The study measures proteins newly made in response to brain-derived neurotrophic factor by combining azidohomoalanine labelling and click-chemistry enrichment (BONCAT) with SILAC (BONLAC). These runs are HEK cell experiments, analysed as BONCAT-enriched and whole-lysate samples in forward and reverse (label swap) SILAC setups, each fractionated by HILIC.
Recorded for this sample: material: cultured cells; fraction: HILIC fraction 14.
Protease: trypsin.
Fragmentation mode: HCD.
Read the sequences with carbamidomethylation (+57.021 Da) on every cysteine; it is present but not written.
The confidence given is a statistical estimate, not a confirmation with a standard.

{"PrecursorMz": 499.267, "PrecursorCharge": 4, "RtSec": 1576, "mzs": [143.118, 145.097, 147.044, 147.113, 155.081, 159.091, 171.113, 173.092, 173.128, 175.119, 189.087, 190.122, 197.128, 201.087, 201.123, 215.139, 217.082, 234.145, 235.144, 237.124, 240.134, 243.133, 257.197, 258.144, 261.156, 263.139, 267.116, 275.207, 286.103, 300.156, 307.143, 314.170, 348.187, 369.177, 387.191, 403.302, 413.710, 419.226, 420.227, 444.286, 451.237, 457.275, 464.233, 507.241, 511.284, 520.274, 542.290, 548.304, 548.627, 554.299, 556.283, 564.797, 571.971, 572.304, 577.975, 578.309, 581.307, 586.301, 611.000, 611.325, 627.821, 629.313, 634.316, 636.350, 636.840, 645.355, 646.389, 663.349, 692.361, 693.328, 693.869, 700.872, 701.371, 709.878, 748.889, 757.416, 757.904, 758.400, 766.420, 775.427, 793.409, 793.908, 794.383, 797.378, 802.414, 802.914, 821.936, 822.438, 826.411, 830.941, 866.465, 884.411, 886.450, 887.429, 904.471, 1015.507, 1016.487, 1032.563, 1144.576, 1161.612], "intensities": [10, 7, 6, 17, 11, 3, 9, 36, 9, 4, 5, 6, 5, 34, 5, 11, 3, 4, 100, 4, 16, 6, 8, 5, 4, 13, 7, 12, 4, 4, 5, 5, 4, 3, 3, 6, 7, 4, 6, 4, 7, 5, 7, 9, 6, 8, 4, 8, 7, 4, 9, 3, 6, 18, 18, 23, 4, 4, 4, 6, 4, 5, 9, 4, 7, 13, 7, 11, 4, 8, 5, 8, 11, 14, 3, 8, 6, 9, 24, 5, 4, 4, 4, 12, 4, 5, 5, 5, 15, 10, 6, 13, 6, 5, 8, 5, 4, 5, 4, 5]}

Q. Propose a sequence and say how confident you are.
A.
* YVAEIEKEKEENEKKK, probability 0.99

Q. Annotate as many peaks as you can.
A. 143.118 = internal-VA-CO, 147.113 = y1+, 171.113 = internal-VA, 173.092 = internal-AE-CO, 201.087 = internal-AE, 215.139 = internal-EI-CO, 235.144 = a2+, 240.134 = internal-EK-H2O, 243.133 = internal-EI, 257.197 = y2-H2O+, 258.144 = internal-EK, 263.139 = b2+, 275.207 = y2+, 300.156 = internal-VAE, 314.170 = internal-AEI, 403.302 = y3+, 511.284 = y12+++, 554.299 = y13+++, 572.304 = y9-H2O++, 577.975 = y14+++, 578.309 = y14+++ M+1, 581.307 = y9++, 611.000 = y15+++, 636.350 = y10-H2O++, 636.840 = y10-NH3++, 645.355 = y10++, 646.389 = y5+, 700.872 = y11-H2O++, 701.371 = y11-NH3++, 709.878 = y11++, 757.416 = y6-H2O+, 757.904 = y12-NH3++, 758.400 = y6-NH3+, 766.420 = y12++, 775.427 = y6+, 821.936 = y13-H2O++, 822.438 = y13-H2O++ M+1, 830.941 = y13++, 866.465 = y14++, 904.471 = y7+, 1032.563 = y8+, 1144.576 = y9-NH3+, 1161.612 = y9+

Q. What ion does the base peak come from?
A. The peak at m/z 235.144 comes from a2+, that is, the first 2 residues (YV), charge 1+, minus CO.